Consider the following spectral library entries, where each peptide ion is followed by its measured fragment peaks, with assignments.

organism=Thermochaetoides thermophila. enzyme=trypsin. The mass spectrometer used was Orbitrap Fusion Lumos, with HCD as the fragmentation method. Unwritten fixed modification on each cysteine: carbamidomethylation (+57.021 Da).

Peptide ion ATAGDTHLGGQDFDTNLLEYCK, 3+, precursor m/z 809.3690
181.10 | 25
186.09 | 14 "internal GQ"
193.55 | 11
199.11 | 13
199.84 | 11
200.14 | 11 "internal NL-CO"
201.12 | 12
204.13 | 12
215.14 | 15 "internal LE-CO"
216.10 | 27 "internal TN"
218.15 | 12
220.98 | 13
226.12 | 29 "b3-H2O"
228.13 | 12 "internal NL"
235.11 | 12
243.13 | 12 "internal LE"
247.99 | 13
254.10 | 12
258.14 | 13
281.16 | 14
307.14 | 78 "y2"
454.20 | 14
470.21 | 88 "y3"
482.20 | 14
515.26 | 15
524.25 | 18
567.29 | 22
581.24 | 22 "y4-H2O"
589.33 | 17
595.28 | 30
599.25 | 69 "y4"
630.28 | 18
650.86 | 15
654.28 | 18 "b7"
712.33 | 100 "y5"
776.40 | 17
776.73 | 31
787.37 | 34
791.37 | 16
799.42 | 18
816.42 | 15
825.42 | 50 "y6"
866.41 | 27
878.40 | 23 "y15-NH3++"
881.38 | 17
893.52 | 15
939.46 | 44 "y7"
949.02 | 17
952.41 | 39
979.50 | 18
1040.51 | 51 "y8"
1104.59 | 17
1124.50 | 29 "b12"
1127.51 | 38 "y20++"
1133.61 | 16
1155.53 | 50 "y9"
1214.51 | 28
1271.57 | 25 "b13"
1295.64 | 16
1300.70 | 35
1302.59 | 17 "y10"
1659.72 | 34 "y14"
1721.18 | 16
Estimated probability: 0.99

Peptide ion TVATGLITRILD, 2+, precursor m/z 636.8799
183.11 | 1 "b2-H2O"
199.18 | 2 "internal LI-CO"
201.12 | 52 "b2"
212.10 | 3 "internal ATG-H2O"
227.14 | 2
227.18 | 3 "internal LI"
230.11 | 2 "internal ATG"
247.13 | 6 "y2"
254.15 | 2 "b3-H2O"
272.16 | 16 "b3"
315.20 | 2
341.18 | 1
343.20 | 4 "internal ATGL"
354.21 | 1
355.20 | 4 "b4-H2O"
360.21 | 1 "y3"
373.21 | 4 "b4"
394.21 | 2
399.76 | 1
404.76 | 1
412.22 | 4 "b5-H2O"
426.23 | 1
448.27 | 3 "b9-H2O++"
457.28 | 5 "b9++"
461.30 | 2
484.32 | 2 "internal LITR"
497.31 | 1
504.82 | 1 "b10-H2O++"
507.29 | 3
515.32 | 2 "a6"
516.31 | 6 "y4"
525.30 | 6 "b6-H2O"
527.82 | 8 "y10-H2O++"
541.35 | 1
543.31 | 2 "b6"
597.41 | 2
605.86 | 1
617.36 | 24 "y5"
627.87 | 2 "parent-H2O++"
642.39 | 2
654.43 | 1
713.43 | 6
730.44 | 37 "y6"
755.47 | 2
767.51 | 3
798.52 | 2
826.51 | 7
840.56 | 1
843.53 | 15 "y7"
868.56 | 2
900.55 | 54 "y8"
911.60 | 2
913.55 | 9 "b9"
939.60 | 7
957.58 | 1
983.59 | 1 "y9-H2O"
998.63 | 4 "a10"
1001.60 | 47 "y9"
1011.58 | 2
1026.63 | 10 "b10"
1028.62 | 1
1042.52 | 1
1054.62 | 9 "y10-H2O"
1072.63 | 100 "y10"
Estimated probability: 0.99

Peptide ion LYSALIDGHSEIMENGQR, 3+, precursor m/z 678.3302
183.15 | 62
185.09 | 22
189.10 | 21
197.13 | 24
199.11 | 31
201.09 | 22
202.08 | 24
211.14 | 33
214.12 | 33
215.14 | 23
226.15 | 30
227.10 | 28
249.16 | 69 "a2"
278.10 | 63
310.18 | 24
325.19 | 23
326.17 | 33
329.18 | 32
337.19 | 22
361.12 | 23
387.20 | 25
415.19 | 22
416.25 | 29
435.23 | 41
557.80 | 22
592.32 | 25
592.83 | 33
657.35 | 100
660.35 | 24
661.34 | 21
662.83 | 27
691.37 | 43
708.35 | 32
712.39 | 27
743.34 | 29 "y13++"
799.88 | 27 "y14++"
829.93 | 29
835.40 | 21 "y15++"
847.42 | 25
878.92 | 30 "y16++"
879.42 | 37 "y16++ M+1"
881.53 | 32
898.45 | 24
899.44 | 51
900.45 | 51
918.49 | 24
929.53 | 29
930.53 | 44
945.52 | 53
960.45 | 22 "y17++"
978.48 | 38
979.50 | 24
987.51 | 20
991.51 | 27
1001.44 | 63
1048.51 | 36
1049.50 | 37
1063.48 | 61 "y9"
1114.53 | 31
1128.57 | 30
1137.61 | 26
1145.55 | 34
1257.54 | 23
1372.58 | 33 "y12"
Estimated probability: 0.99